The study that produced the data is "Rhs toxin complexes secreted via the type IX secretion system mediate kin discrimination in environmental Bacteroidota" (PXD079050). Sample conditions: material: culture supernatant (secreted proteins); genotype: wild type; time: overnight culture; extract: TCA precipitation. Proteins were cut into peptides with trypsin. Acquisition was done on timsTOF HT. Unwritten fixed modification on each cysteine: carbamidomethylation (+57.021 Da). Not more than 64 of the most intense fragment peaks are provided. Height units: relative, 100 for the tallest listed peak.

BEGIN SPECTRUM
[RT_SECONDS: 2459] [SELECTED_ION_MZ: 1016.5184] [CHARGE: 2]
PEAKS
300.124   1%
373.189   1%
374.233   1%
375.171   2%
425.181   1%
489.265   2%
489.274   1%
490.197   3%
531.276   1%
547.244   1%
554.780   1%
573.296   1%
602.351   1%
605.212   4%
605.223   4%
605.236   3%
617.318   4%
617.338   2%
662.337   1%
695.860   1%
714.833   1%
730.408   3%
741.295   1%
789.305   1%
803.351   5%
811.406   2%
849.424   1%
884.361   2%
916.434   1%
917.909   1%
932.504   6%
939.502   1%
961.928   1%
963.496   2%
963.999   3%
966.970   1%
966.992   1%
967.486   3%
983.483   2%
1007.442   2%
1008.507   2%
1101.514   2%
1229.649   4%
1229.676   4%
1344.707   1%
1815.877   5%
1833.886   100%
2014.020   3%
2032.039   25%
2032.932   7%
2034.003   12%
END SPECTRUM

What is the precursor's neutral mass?
A neutral mass of 2031.022 Da follows from (m/z − 1.00728) × 2.

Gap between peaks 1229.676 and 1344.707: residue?
Observed 115.031, residue mass 115.027, matched to aspartate (D).

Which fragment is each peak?
374.233 = y3, 489.265 = y4, 617.318 = y5, 730.408 = y6, 932.504 = y8, 1229.676 = y11, 1344.707 = y12, 1833.886 = y16, 966.970 = y17^2, 573.296 = b5, 803.351 = b7, 1815.877 = y16-H2O

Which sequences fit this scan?
VVPYNDDPSITTIQDINK
Reliability: 99%

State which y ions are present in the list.
y3, y4, y5, y6, y8, y11, y12, y16 and y17.

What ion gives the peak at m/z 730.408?
The annotation at m/z 730.408 is y6, which stands for the last 6 residues (IQDINK), charge 1+.

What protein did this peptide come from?
GEVED domain-containing protein (D1632_04955, A0A3M7LE63), residues 1527 to 1544 (shared; other genes: 1).